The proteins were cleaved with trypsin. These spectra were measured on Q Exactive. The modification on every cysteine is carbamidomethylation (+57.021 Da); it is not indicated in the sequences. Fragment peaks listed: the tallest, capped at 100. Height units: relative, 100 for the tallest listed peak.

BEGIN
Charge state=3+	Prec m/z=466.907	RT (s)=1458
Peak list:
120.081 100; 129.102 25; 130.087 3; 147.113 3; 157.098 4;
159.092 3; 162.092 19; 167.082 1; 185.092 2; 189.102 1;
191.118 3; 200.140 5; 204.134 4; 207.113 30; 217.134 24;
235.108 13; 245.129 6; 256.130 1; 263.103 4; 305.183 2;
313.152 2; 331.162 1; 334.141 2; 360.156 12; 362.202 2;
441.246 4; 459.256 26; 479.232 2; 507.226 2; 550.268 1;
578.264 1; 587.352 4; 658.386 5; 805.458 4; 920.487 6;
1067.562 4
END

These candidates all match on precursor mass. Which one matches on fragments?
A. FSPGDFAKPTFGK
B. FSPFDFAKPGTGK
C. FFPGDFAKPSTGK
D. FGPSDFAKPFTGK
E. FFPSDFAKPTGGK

B; FSPFDFAKPGTGK. The counts of b and y ions that match are 4 for A, 12 for B, 3 for C, 3 for D and 9 for E.

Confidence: 0.99
Peak annotations:
120.081: Imm-F
129.102: y1-H2O
130.087: y1-NH3
147.113: y1
157.098: int. SP-CO
167.082: int. SP-H2O
185.092: int. SP
200.140: int. AK
204.134: y2
207.113: a2
217.134: int. PF-CO
235.108: b2
245.129: int. PF
256.130: int. PGT
263.103: int. FD
305.183: y3
313.152: int. PGTG
334.141: int. DFA
360.156: int. PFD
362.202: y4
441.246: y5-H2O
459.256: y5
479.232: b4
507.226: int. PFDF
578.264: int. PFDFA
587.352: y6
658.386: y7
805.458: y8
920.487: y9
1067.562: y10